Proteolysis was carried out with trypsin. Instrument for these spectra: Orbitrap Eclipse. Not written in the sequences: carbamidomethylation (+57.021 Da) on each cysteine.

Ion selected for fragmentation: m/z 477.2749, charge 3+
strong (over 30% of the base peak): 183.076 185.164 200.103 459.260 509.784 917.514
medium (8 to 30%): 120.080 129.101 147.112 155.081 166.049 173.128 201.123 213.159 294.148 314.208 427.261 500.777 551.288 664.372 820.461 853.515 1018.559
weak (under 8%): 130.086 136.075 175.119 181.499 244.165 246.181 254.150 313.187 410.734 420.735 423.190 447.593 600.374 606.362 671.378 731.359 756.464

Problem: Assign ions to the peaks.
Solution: 147.112 (y1) | 294.148 (y2) | 423.190 (y3) | 551.288 (y4) | 664.372 (y5) | 820.461 (y7) | 410.734 (y7^2) | 917.514 (y8) | 459.260 (y8^2) | 1018.559 (y9) | 509.784 (y9^2) | 200.103 (b2) | 313.187 (b3) | 129.101 (y1-18) | 130.086 (y1-17) | 600.374 (y5-64) | 756.464 (y7-64) | 853.515 (y8-64) | 427.261 (y8-64^2) | 500.777 (y9-18^2) | 671.378 (y12-17^2) | 183.076 (b2-17) | 155.081 (int(PG)) | 173.128 (int(VT-28)) | 185.164 (int(LV-28)) | 201.123 (int(VT)) | 213.159 (int(LV)) | 254.150 (int(PGV)) | 314.208 (int(LVT))

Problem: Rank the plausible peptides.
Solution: AQLVTPGVLKEM[Oxidation]K [near certain, 99%]

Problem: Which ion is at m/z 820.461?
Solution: Identity of m/z 820.461: y7 - the last 7 residues (GVLKEMK), charge 1+.

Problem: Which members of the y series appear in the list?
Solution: y1, y2, y3, y4, y5, y7, y8 and y9.